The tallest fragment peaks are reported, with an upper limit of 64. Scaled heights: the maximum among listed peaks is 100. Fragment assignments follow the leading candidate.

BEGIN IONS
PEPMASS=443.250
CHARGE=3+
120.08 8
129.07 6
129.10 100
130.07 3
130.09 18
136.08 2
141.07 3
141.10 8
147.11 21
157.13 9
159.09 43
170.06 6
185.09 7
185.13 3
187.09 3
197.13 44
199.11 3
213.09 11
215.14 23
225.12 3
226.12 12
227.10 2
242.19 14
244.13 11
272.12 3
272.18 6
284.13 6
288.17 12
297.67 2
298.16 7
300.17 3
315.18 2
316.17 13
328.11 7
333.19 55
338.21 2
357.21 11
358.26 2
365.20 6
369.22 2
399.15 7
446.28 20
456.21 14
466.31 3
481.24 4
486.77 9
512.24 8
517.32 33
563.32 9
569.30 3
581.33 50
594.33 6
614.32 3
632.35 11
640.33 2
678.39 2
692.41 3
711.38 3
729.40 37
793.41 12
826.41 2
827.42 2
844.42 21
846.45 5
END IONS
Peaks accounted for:
y1 +K	147.11
y2 +W	333.19
y3 +L	446.28
y4 +A	517.32
y5 +D	632.35
y6 +P	729.40
y6²⁺	365.20
y7 +D	844.42
y8²⁺ +K	486.77
y1-H2O	129.10
y1-NH3	130.09
y2-H2O	315.18
y2-NH3	316.17
y6-H2O	711.38
y7-H2O	826.41
b2-H2O	225.12
b3-H2O	338.21
b4-H2O	466.31
b5-H2O	581.33
b6-H2O	678.39
b7-H2O	793.41
a2	215.14
internal AL-CO	157.13
internal DP-CO	185.09
internal AL	185.13
internal DP	213.09
internal LK	242.19
internal PDA	284.13
internal DPD	328.11
internal DPDA	399.15
imm W	159.09
First choice: ELLKDPDALWK
How sure: very high
Other contenders: none
Monoisotopic mass: 1326.7184 Da
Intensity explained: 72%
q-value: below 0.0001
Observed mass: 1326.728 Da
Order taken from the database: E1-L3

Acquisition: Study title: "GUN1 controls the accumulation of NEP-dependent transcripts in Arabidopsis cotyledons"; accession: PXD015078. Sample species: Arabidopsis thaliana. Sample conditions: strain: Col-0; genotype: wild type; material: seedlings (cotyledons); treatment: lincomycin; time: 6 days after sowing; extract: soluble protein fraction. Protease for the digest: trypsin. Source instrument: Q Exactive.